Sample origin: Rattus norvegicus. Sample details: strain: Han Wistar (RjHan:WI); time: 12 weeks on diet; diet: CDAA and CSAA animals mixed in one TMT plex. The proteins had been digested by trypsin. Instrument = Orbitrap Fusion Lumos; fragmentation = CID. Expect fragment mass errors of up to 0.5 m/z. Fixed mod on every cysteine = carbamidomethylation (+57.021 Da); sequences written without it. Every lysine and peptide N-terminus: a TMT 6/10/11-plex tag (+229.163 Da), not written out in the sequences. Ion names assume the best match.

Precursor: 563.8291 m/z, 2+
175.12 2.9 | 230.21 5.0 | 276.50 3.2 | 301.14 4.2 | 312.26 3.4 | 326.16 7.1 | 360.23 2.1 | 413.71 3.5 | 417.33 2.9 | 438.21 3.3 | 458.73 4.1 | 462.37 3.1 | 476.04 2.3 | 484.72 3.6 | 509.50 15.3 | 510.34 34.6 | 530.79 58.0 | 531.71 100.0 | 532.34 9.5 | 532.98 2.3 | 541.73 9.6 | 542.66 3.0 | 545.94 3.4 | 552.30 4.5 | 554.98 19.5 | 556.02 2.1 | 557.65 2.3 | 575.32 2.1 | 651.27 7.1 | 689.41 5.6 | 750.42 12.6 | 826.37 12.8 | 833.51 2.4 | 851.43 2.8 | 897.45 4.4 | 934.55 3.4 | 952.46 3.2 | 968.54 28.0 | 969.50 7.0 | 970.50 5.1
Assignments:
ion	m/z
y1	175.12
b1	301.14
y3-NH3	360.23
y7²⁺	413.71
b2	438.21
b3	552.30
precursor-H2O²⁺	554.98
y5	575.32
b4	651.27
y6	689.41
b5	750.42
y7	826.37
b6-H2O	833.51
b6	851.43
b7-H2O	934.55
b7	952.46
Proposed peptide: AHNVVTTR - 0.99
Share of listed intensity explained: 22%; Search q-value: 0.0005; Source protein: Inter-alpha-trypsin inhibitor heavy chain H3 (Itih3, Q63416); Observed mass: 1125.644 Da; Specificity: one end was not made by the enzyme; Order taken from the database: none